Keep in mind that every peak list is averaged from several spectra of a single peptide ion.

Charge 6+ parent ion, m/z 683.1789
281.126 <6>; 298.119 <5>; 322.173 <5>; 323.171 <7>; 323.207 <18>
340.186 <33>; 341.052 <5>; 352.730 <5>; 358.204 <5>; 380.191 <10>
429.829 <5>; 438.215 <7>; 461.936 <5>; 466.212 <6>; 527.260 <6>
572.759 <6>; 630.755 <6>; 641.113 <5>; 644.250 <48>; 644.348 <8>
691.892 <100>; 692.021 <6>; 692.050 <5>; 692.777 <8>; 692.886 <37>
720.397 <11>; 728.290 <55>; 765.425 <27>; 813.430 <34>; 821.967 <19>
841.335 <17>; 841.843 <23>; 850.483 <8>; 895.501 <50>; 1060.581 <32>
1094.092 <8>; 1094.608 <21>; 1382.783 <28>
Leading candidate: SC[Carbamidomethyl]DKTHTCPPC[Carbamidomethyl]PAPELLGGPSVFLFPPKPKDTLMISR
Posterior probability: 90%
Modified residues: carbamidomethylation on C2 and carbamidomethylation on C11
Molecular formula: C182H289N47O52S4
Monoisotopic mass: 4093.0298 Da
Explained intensity: 75%
Residues the ladder does not order: S1-C11, P14-E15, G18-V22, P26-K28, P29-D31, T32-R37
Peak identities: 298.119 -> int(CPP); 322.173 -> int(PEL-H2O); 323.207 -> int(PPK); 340.186 -> int(PEL); 358.204 -> y3-NH3; 429.829 -> b11 3+; 644.250 -> b11 2+; 691.892 -> y12 2+; 692.777 -> b12 2+; 720.397 -> y6; 728.290 -> b13 2+; 765.425 -> y13 2+; 821.967 -> y14 2+; 841.335 -> b15 2+; 841.843 -> b15 2+ 13C; 895.501 -> y15 2+; 1060.581 -> y9; 1094.092 -> y20 2+; 1094.608 -> y20 2+ 13C; 1382.783 -> y12

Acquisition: Acquired with HCD fragmentation.